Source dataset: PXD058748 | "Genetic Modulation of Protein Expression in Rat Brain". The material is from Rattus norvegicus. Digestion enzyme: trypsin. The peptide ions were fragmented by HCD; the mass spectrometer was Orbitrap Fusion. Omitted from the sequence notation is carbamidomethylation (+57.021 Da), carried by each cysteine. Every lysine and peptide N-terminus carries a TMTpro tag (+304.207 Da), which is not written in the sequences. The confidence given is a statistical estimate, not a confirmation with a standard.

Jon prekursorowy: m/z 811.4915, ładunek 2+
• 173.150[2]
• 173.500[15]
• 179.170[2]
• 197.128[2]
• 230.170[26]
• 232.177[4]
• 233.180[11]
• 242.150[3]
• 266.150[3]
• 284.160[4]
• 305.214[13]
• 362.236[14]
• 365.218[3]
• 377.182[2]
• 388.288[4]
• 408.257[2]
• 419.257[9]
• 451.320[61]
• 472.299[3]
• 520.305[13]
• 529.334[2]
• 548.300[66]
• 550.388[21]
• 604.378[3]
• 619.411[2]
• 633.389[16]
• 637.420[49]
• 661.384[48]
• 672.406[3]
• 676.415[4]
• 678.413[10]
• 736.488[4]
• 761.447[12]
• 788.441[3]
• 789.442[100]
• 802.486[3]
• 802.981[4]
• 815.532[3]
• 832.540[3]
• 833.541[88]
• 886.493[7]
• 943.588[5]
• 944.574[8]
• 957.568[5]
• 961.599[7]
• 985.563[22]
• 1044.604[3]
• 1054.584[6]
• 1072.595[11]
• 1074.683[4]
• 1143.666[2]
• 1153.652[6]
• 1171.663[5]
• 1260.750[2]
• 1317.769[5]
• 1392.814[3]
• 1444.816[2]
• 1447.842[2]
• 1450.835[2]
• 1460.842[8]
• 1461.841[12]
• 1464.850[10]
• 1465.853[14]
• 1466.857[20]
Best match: GGEIQPVSVK 99%
Modified residues: only the fixed ones
Precursor error: -0.7 ppm
Intensity explained: 78%
Bond coverage: 9 of 9
Source protein: 10 kDa heat shock protein, mitochondrial (Hspe1, P26772)
Observed mass: 1620.968 Da
Stretches of unproven order: none
Matched peaks:
197.13,int. PV
242.15,int. IQ
266.15,int. PVS-H2O
284.16,int. PVS
305.21,cleaved tag
362.24,b1+
419.26,b2+
451.32,y1+
472.30,y6-H2O++
520.31,a3+
529.33,y7-NH3++
548.30,b3+
550.39,y2+
619.41,y3-H2O+
633.39,a4+
637.42,y3+
661.38,b4+
736.49,y4+
761.45,a5+
789.44,b5+
802.49,precursor-H2O++
802.98,precursor-NH3++
815.53,y5-H2O+
833.54,y5+
886.49,b6+
943.59,y6-H2O+
944.57,y6-NH3+
957.57,a7+
961.60,y6+
985.56,b7+
1044.60,a8+
1054.58,b8-H2O+
1072.60,b8+
1074.68,y7+
1143.67,a9+
1153.65,b9-H2O+
1171.66,b9+
1260.75,y9+